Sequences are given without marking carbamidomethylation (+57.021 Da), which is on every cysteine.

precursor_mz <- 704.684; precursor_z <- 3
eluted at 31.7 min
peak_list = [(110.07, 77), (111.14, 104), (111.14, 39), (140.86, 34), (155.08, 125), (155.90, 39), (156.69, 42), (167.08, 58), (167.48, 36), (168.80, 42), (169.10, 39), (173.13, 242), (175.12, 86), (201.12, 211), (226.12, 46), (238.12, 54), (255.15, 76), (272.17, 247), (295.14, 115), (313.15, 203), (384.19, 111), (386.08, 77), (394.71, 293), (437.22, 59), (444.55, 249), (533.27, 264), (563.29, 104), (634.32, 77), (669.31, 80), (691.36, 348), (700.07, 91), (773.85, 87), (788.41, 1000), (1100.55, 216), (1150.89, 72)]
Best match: TVAPASQPGMAPSQPGAYQPR at M+1
Estimated confidence: probable
Bond coverage: 8 of 20 | From protein: Protein TFG (TFG, Q92734) | Protein's organism: Homo sapiens | Order taken from the database: T1-V2, A3-A11, P12-Q14, Y18-Q19
Fragment ions: 788.41 y7 | 691.36 y6 | 394.71 y7(2+) | 272.17 y2 | 173.13 a2 | 1100.55 y10 | 201.12 b2 | 313.15 int SQP | 155.08 int PG | 295.14 int SQP-H2O | 384.19 int PASQ | 563.29 y4 | 175.12 y1 | 634.32 y5 | 255.15 y2-NH3 | 226.12 int QP | 169.10 int AP

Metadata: Sample organism: Homo sapiens. Ions fragmented via HCD.